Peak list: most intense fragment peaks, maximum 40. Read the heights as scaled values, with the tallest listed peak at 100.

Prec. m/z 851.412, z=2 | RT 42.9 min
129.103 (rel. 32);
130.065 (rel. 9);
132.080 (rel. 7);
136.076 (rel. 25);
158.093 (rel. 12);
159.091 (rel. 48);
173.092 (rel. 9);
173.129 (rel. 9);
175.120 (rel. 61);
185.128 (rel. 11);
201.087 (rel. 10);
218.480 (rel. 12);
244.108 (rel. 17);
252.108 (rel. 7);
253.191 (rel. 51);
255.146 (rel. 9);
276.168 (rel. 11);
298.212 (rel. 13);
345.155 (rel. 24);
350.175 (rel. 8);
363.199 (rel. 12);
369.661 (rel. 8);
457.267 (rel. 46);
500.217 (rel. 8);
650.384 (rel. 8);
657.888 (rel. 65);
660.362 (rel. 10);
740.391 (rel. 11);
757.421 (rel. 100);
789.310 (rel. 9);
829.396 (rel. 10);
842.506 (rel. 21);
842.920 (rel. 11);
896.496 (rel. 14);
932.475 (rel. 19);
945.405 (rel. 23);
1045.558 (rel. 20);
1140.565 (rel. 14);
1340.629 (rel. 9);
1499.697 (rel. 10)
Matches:
1. WGTAEEDRPPSLSTR - 99%
Chemical formula: C72H112N22O26 | Calculated mass: 1700.8118 Da | Bond coverage: 8 of 14 | Order not shown by the fragments: W1-G2, A4-D7, P10-L12
Fragment annotation:
y7 757.421
y1 175.120
immonium W 159.091
y8(2+) 457.267
b3 345.155
b8 945.405
b2 244.108
y8-17 896.496
y10-17 1140.565
y3 363.199
y1-17 158.093
y7-17 740.391
y2 276.168
int(AE) 201.087
y6 660.362
int(TA) 173.092
b7 789.310
y12-17 1340.629

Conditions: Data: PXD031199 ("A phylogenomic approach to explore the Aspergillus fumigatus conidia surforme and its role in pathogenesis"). Sample conditions: material: conidial surface peptides (trypsin shaving); medium: potato dextrose agar. Protease used: trypsin. The mass spectrometer was Q Exactive HF.